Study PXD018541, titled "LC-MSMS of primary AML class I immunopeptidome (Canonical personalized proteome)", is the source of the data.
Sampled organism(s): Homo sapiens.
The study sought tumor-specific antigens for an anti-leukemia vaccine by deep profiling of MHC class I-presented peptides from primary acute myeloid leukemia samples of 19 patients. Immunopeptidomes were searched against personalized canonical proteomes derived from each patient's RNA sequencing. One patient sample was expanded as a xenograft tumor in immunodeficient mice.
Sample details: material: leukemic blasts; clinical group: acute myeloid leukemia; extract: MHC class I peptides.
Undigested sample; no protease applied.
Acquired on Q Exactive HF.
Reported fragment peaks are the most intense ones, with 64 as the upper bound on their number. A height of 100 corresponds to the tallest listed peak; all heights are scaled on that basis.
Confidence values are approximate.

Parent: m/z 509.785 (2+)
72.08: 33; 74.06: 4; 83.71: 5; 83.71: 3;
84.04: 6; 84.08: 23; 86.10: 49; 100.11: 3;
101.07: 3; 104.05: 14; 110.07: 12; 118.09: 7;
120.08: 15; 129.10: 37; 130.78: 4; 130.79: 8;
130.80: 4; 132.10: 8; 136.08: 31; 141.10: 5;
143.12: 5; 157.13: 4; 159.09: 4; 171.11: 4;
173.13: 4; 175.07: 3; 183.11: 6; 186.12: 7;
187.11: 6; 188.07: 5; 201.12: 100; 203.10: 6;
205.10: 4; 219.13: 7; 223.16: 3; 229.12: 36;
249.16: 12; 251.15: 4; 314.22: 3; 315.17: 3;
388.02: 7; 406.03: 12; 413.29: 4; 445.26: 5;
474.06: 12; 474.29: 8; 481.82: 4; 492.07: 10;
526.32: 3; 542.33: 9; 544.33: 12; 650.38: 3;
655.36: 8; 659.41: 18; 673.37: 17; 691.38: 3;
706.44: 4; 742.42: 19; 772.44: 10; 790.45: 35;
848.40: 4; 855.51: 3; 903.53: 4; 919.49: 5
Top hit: DIMGKKVEV
Certainty: 99%
Chemical formula: C44H79N11O14S
Theoretical neutral mass: 1017.5529 Da
Matched intensity: 54%
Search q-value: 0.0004
Protein: DAZ-associated protein 1 (DAZAP1, Q96EP5)
Species: Homo sapiens
Observed mass: 1017.555 Da
Fragment annotation:
72.08: 33 "immonium V"; 74.06: 4 "unassigned"; 83.71: 5 "unassigned"; 83.71: 3 "unassigned";
84.04: 6 "immonium E-H2O"; 84.08: 23 "immonium K-NH3"; 86.10: 49 "immonium L/I"; 100.11: 3 "unassigned";
101.07: 3 "unassigned"; 104.05: 14 "immonium M"; 110.07: 12 "unassigned"; 118.09: 7 "y(1)";
120.08: 15 "unassigned"; 129.10: 37 "unassigned"; 130.78: 4 "unassigned"; 130.79: 8 "unassigned";
130.80: 4 "unassigned"; 132.10: 8 "unassigned"; 136.08: 31 "unassigned"; 141.10: 5 "unassigned";
143.12: 5 "unassigned"; 157.13: 4 "unassigned"; 159.09: 4 "unassigned"; 171.11: 4 "unassigned";
173.13: 4 "unassigned"; 175.07: 3 "unassigned"; 183.11: 6 "unassigned"; 186.12: 7 "int GK";
187.11: 6 "unassigned"; 188.07: 5 "unassigned"; 201.12: 100 "a(2)"; 203.10: 6 "unassigned";
205.10: 4 "unassigned"; 219.13: 7 "unassigned"; 223.16: 3 "unassigned"; 229.12: 36 "b(2)";
249.16: 12 "unassigned"; 251.15: 4 "unassigned"; 314.22: 3 "int GKK"; 315.17: 3 "unassigned";
388.02: 7 "unassigned"; 406.03: 12 "unassigned"; 413.29: 4 "int GKKV"; 445.26: 5 "int MGKK";
474.06: 12 "unassigned"; 474.29: 8 "y(4)"; 481.82: 4 "unassigned"; 492.07: 10 "unassigned";
526.32: 3 "unassigned"; 542.33: 9 "unassigned"; 544.33: 12 "unassigned"; 650.38: 3 "unassigned";
655.36: 8 "b(6)-H2O"; 659.41: 18 "y(6)"; 673.37: 17 "b(6)"; 691.38: 3 "unassigned";
706.44: 4 "unassigned"; 742.42: 19 "unassigned"; 772.44: 10 "b(7)"; 790.45: 35 "y(7)";
848.40: 4 "unassigned"; 855.51: 3 "unassigned"; 903.53: 4 "y(8)"; 919.49: 5 "unassigned"